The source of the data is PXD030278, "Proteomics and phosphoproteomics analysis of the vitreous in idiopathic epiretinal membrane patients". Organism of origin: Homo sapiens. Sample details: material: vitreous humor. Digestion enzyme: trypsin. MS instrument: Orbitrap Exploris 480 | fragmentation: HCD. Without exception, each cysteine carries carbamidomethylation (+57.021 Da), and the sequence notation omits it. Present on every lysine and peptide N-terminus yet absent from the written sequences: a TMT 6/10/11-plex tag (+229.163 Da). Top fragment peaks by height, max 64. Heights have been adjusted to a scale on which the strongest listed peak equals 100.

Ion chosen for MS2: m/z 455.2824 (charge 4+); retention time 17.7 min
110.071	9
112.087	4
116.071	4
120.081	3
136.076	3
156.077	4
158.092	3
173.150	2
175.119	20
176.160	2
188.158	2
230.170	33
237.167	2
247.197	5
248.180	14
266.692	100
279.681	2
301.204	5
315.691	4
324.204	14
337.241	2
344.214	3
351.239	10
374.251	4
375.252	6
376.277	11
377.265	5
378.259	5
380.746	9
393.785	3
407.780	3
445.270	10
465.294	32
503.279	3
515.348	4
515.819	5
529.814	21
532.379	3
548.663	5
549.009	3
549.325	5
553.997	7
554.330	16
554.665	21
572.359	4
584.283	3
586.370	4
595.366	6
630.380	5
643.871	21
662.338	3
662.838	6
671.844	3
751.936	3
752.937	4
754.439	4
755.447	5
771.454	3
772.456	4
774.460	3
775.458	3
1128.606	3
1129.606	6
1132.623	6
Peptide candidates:
1. NKLDELN(deam)KR (0.99)
Mods: deamidation on N7 | Elemental formula: C71[13C]12H143N18[15N]3O23 | Precursor mass error: +1.4 ppm | Intensity explained: 57% | Cleavages seen: 8 of 8 | Source protein: Autotaxin (ENPP2, Q13822) | Observed mass: 1817.100 Da | Residues whose order the peaks leave open: none
Peaks accounted for:
110.071	9 ?
112.087	4 imm R-NH3
116.071	4 ?
120.081	3 ?
136.076	3 ?
156.077	4 ?
158.092	3 y1-NH3
173.150	2 ?
175.119	20 y1
176.160	2 ?
188.158	2 ?
230.170	33 cleaved tag
237.167	2 ?
247.197	5 ?
248.180	14 ?
266.692	100 y2^2
279.681	2 ?
301.204	5 ?
315.691	4 y3-NH3^2
324.204	14 y3^2
337.241	2 ?
344.214	3 b1
351.239	10 b2^2
374.251	4 ?
375.252	6 ?
376.277	11 ?
377.265	5 ?
378.259	5 ?
380.746	9 y4^2
393.785	3 ?
407.780	3 b3^2
445.270	10 y5^2
465.294	32 b4^2
503.279	3 ?
515.348	4 y2-NH3
515.819	5 ?
529.814	21 b5^2
532.379	3 y2
548.663	5 b8^3
549.009	3 ?
549.325	5 ?
553.997	7 ?
554.330	16 ?
554.665	21 ?
572.359	4 ?
584.283	3 ?
586.370	4 ?
595.366	6 ?
630.380	5 y3-NH3
643.871	21 b7^2
662.338	3 ?
662.838	6 ?
671.844	3 ?
751.936	3 ?
752.937	4 ?
754.439	4 ?
755.447	5 ?
771.454	3 ?
772.456	4 ?
774.460	3 ?
775.458	3 ?
1128.606	3 ?
1129.606	6 ?
1132.623	6 ?